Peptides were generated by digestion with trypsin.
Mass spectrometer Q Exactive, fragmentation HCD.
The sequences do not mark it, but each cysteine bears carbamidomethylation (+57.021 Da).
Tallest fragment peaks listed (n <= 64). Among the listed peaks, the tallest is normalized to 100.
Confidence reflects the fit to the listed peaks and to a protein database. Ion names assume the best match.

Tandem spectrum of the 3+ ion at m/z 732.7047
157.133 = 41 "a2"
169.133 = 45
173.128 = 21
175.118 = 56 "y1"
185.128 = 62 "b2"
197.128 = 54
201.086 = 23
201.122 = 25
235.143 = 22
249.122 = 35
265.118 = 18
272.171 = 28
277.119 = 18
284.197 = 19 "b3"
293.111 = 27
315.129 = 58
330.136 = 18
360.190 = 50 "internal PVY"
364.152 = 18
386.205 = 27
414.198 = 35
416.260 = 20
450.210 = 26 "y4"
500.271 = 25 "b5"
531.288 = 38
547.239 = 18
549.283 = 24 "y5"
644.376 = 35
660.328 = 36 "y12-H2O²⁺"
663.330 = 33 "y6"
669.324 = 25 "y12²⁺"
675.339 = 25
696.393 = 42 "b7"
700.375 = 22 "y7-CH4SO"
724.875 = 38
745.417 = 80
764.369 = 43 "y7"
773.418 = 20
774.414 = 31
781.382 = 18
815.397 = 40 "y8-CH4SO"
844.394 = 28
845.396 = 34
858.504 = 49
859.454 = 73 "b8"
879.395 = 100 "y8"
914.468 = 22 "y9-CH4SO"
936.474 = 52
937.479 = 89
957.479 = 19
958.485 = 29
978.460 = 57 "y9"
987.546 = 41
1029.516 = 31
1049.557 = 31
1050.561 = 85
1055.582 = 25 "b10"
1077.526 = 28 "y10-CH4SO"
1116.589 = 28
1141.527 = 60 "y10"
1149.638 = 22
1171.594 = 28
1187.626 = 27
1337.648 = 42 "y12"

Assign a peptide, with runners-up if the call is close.
IAVTDPVYPVYVDTNVM[Oxidation]AGR [0.99]
Further peaks fit a co-eluting peptide: ADQVIYLLQEDR [z=2] - b3 315.129, b4 414.198, y6 773.418, y7 936.474, y8 1049.557